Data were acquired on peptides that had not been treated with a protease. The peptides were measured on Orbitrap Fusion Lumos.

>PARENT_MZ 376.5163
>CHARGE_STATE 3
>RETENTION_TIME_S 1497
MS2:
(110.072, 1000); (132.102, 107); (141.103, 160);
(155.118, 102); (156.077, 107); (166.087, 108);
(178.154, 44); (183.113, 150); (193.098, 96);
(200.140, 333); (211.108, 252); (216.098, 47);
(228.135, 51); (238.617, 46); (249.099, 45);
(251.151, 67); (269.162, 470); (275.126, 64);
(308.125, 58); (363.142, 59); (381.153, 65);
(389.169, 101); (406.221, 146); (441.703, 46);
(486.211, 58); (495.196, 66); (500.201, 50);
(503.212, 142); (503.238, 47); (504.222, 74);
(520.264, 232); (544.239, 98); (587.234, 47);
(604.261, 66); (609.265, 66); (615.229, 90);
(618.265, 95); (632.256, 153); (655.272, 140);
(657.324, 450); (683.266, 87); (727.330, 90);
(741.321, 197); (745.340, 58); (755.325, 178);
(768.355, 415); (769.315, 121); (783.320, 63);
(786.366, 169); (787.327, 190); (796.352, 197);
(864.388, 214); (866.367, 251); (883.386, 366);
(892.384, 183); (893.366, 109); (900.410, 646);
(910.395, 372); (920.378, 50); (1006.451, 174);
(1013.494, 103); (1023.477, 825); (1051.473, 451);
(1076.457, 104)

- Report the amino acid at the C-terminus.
  Leucine or isoleucine, i.e. L/I.

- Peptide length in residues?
  A total of 9 residues.

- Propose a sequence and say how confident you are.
  NLNEHNHHL
P(correct): 0.99

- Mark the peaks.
  immonium H (110.072) | y1 (132.102) | a2 (200.140) | b2-NH3 (211.108) | b2 (228.135) | y2-H2O (251.151) | y2 (269.162) | int(HH) (275.126) | int(NEH-H2O) (363.142) | int(NEH) (381.153) | int(HNH) (389.169) | y3 (406.221) | y7-H2O²⁺ (441.703) | int(NEHN) (495.196) | y4-NH3 (503.238) | y4 (520.264) | y5 (657.324) | y6-H2O (768.355) | y6 (786.366) | y7-NH3 (883.386) | y7 (900.410) | y8 (1013.494)